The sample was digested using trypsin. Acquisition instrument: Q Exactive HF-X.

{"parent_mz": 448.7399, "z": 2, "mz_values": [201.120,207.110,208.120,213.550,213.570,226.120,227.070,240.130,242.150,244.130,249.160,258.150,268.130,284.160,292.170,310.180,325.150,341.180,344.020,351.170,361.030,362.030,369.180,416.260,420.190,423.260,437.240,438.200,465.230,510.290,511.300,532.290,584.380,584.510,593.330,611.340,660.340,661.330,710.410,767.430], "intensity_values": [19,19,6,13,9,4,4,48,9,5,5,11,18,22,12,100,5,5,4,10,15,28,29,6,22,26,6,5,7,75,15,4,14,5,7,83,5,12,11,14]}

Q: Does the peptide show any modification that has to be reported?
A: No, nothing to report.

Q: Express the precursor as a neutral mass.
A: The expression (m/z − 1.00728) × 2 evaluates to 895.465 Da.

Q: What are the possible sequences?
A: EGVTSLYK
Conf.: 99%

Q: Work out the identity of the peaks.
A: 310.180 = y2, 423.260 = y3, 510.290 = y4, 611.340 = y5, 710.410 = y6, 767.430 = y7, 593.330 = y5-H2O, 268.130 = b3-H2O, 369.180 = b4-H2O

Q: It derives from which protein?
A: Mitochondrial carnitine/acylcarnitine carrier protein (Slc25a20, P97521), residues 260 to 267.